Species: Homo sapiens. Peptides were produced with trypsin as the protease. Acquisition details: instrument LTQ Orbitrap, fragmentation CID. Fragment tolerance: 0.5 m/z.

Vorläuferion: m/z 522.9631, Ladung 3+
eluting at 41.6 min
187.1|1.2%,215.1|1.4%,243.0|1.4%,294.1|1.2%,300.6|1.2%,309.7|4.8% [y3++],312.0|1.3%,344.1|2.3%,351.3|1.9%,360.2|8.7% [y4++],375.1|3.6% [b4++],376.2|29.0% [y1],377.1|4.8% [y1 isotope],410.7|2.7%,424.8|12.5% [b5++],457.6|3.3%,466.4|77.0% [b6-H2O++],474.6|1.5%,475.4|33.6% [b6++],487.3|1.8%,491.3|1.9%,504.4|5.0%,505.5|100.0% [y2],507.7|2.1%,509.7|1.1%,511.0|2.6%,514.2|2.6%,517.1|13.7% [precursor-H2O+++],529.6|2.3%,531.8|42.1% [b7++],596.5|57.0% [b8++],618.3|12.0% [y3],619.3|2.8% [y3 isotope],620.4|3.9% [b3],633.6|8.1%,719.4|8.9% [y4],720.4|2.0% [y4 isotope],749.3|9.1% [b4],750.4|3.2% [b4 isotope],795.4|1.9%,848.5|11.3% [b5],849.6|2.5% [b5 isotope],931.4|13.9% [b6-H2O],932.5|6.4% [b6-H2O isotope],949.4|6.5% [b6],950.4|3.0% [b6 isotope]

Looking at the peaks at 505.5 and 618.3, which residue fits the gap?
Observed 112.8, residue mass 113.1, matched to leucine or isoleucine (L/I).

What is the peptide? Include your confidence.
(tmt)-DFQEVTLEK(tmt) (99%)